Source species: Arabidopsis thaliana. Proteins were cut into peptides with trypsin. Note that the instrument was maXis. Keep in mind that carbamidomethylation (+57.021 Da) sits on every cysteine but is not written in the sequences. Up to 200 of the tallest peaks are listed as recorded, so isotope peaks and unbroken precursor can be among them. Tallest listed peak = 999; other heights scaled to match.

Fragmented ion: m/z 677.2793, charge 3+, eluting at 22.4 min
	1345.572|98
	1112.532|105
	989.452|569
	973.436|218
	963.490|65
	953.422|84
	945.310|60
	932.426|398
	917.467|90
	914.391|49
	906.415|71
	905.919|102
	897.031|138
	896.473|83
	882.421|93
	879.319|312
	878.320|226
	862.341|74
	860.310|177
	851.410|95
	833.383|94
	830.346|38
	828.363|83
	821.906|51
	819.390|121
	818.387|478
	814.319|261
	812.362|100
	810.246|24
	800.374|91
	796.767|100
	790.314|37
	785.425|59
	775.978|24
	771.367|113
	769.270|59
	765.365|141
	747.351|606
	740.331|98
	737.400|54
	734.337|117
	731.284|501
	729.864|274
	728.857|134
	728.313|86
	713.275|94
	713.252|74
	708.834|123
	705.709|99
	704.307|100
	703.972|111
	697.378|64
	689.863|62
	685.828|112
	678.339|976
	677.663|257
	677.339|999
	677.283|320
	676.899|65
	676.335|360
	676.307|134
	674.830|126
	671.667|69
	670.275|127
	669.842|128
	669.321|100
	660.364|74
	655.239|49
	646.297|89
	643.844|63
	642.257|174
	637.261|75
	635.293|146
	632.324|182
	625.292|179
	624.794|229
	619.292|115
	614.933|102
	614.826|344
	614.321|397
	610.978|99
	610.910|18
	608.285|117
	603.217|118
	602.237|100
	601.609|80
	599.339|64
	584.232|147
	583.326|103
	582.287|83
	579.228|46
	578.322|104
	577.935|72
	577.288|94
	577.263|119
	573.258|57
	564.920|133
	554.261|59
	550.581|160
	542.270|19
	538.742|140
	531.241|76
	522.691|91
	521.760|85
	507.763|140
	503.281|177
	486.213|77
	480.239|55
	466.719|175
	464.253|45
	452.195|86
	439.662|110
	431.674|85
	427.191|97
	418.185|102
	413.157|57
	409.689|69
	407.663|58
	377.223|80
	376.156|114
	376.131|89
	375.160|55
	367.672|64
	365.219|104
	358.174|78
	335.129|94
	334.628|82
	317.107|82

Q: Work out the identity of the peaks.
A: y4 at 503.281 | y5 at 632.324 | y6 at 747.351 | y7 at 818.387 | y8 at 932.426 | y8 2+ at 466.719 | y9 at 989.452 | b3 at 358.174 | b5 at 602.237 | b6 at 731.284 | b7 at 878.320 | b7 2+ at 439.662 | y7-H2O at 800.374 | b5-H2O at 584.232 | b6-H2O at 713.275 | b7-CH4SO at 814.319 | b7-H2O at 860.310 | precursor 3+ at 677.283 | y7 M+1 at 819.390

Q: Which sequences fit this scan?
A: KDNDEEM[+15.9949]YGNADEQLDK - 99%

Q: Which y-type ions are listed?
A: y4, y5, y6, y7, y8 and y9.